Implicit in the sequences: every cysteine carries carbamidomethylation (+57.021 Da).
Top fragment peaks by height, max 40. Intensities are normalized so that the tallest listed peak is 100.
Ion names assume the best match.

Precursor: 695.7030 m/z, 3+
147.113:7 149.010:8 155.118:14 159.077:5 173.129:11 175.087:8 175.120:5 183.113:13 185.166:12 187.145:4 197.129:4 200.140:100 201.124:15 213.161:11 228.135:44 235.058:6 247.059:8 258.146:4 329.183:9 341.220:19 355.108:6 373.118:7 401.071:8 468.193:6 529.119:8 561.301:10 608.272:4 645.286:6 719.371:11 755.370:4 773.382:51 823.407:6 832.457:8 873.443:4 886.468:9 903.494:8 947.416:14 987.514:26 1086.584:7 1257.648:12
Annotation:
147.11  y1
561.30  y4
773.38  y6
886.47  y7
987.51  y8
1086.58  y9
1257.65  y11
823.41  y15++
228.14  b2
341.22  b3
258.15  y2-H2O
755.37  y6-H2O
200.14  a2
159.08  internal-AS
173.13  internal-VT-CO
183.11  internal-VT-H2O
185.17  internal-IV-CO
201.12  internal-VT
213.16  internal-IV
Interpretation: NIIVASTEGNVTIPDREEK (confident)
Modified residues: none; Mass error: +5.8 ppm; Intensity explained: 70%; Bonds covered: 10 of 18; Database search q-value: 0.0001; From protein: Uncharacterized protein (KsCSTR_14300, Q1Q1A6); Species: Kuenenia stuttgartiensis; Measured neutral mass: 2084.087 Da

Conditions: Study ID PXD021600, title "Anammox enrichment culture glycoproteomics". Organisms in this study: Candidatus Kuenenia stuttgartensis and Candidatus Brocadia sapporoensis. Sample details: material: enrichment culture biomass. The proteins had been digested by trypsin. The peptide ions were fragmented by HCD; the mass spectrometer was Q Exactive.